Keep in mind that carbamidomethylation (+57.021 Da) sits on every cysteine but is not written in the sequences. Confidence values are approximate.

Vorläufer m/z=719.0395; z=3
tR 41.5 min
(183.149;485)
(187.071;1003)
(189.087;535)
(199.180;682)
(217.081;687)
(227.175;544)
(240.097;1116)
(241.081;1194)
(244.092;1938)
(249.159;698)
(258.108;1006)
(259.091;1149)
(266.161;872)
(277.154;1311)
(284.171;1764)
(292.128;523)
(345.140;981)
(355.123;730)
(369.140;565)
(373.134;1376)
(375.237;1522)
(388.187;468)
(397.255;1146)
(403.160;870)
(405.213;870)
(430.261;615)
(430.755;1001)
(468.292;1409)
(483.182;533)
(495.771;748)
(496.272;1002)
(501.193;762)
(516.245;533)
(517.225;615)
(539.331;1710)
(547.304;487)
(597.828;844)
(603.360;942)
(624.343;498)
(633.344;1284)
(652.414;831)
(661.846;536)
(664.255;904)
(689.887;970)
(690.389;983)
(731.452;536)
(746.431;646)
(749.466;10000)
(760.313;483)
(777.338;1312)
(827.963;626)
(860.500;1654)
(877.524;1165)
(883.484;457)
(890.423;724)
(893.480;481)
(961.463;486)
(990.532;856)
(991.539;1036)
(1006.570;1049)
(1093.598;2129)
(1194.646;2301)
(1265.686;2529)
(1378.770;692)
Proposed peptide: GGEEQYLIATSEQPLAALHK - 0.99
Modified residues: none | Precursor mass error: +0.5 ppm | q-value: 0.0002 | Order not fixed by the main ion series: G1-E3, H19-K20
Interpreted peaks:
  187.071 internal-GE
  189.087 internal-TS
  199.180 internal-LI-CO
  217.081 internal-SE
  227.175 internal-LI
  240.097 internal-EQ-H2O
  241.081 internal-EE-H2O
  244.092 b(3)
  249.159 internal-YL-CO
  258.108 internal-EQ
  259.091 internal-EE
  266.161 y(2)-H2O
  277.154 internal-YL
  284.171 y(2)
  292.128 internal-QY
  345.140 a(4)
  355.123 b(4)-H2O
  373.134 b(4)
  375.237 y(7)++
  397.255 y(3)
  405.213 internal-QYL
  430.755 y(8)-NH3++
  468.292 y(4)
  483.182 b(5)-H2O
  501.193 b(5)
  539.331 y(5)
  547.304 y(10)++
  597.828 y(11)++
  603.360 internal-PLAALH
  624.343 y(12)-H2O++
  633.344 y(12)++
  652.414 y(6)
  664.255 b(6)
  689.887 y(13)++
  690.389 y(13)++ M+1
  746.431 y(14)++
  749.466 y(7)
  760.313 b(7)-NH3
  777.338 b(7)
  827.963 y(15)++
  860.500 y(8)-NH3
  877.524 y(8)
  883.484 y(16)-NH3++
  890.423 b(8)
  961.463 b(9)
  1006.570 y(9)
  1093.598 y(10)
  1194.646 y(11)
  1265.686 y(12)
  1378.770 y(13)

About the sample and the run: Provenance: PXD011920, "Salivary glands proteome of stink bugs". Experimental condition: material: salivary glands (mature females); extract: soluble protein, trypsin digest. Enzyme: trypsin. Mass spectrometer used: Q Exactive Plus.